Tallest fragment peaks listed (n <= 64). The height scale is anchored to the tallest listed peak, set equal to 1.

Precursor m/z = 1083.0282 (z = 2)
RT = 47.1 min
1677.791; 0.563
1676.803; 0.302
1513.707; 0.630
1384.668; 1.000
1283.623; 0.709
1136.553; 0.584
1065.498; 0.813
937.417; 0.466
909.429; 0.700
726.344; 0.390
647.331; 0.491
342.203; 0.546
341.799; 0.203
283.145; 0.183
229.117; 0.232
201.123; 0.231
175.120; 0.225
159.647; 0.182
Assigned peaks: y1 at 175.120; y5 at 647.331; y7 at 909.429; y9 at 1136.553; y10 at 1283.623; y11 at 1384.668; y12 at 1513.707; b2 at 229.117; b3 at 342.203; a2 at 201.123
Call: IDIFYETFNIFDTEEIR
Reliability: 99%
Mods: none; Elemental formula: C101H145N21O32; Monoisotopic mass: 2164.0365 Da; Matched intensity: 63%; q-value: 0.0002

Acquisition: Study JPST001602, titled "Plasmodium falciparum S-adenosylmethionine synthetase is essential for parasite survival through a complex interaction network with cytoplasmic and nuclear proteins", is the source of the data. Digestion enzyme: trypsin. Peptides were fragmented with HCD.